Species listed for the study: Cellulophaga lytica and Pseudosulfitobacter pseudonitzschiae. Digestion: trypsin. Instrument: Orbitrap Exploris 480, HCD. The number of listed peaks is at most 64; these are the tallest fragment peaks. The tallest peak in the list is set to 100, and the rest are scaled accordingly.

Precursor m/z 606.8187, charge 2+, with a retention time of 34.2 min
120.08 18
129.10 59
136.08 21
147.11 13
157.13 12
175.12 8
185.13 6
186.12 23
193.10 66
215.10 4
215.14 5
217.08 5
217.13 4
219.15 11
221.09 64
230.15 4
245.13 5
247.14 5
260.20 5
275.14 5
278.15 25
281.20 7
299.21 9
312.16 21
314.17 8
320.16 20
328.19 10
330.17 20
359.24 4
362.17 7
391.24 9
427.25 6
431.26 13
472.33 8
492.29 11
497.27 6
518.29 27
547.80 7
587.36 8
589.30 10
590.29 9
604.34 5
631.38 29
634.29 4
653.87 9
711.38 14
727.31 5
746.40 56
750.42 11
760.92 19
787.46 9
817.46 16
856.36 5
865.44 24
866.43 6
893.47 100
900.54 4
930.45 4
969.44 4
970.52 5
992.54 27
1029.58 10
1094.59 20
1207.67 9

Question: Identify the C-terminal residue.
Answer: Residue: lysine (K).

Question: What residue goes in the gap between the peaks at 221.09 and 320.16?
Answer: Measured gap 99.07 versus residue mass 99.07: a match to valine (V).

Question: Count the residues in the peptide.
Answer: A total of 11 residues.

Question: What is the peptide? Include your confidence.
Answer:
- GYVFDLSGNLK | confident

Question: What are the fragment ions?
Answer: 120.08 imm(F), 129.10 y(1)-H2O, 136.08 imm(Y), 147.11 y(1), 193.10 a(2), 219.15 int(VF-CO), 221.09 b(2), 247.14 int(VF), 260.20 y(2), 320.16 b(3), 362.17 int(VFD), 431.26 y(4), 518.29 y(5), 631.38 y(6), 746.40 y(7), 893.47 y(8), 992.54 y(9)

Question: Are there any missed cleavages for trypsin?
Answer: Missed cleavages: none.

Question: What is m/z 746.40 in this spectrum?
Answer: m/z 746.40 is assigned as y(7), that is, the last 7 residues (DLSGNLK), charge 1+.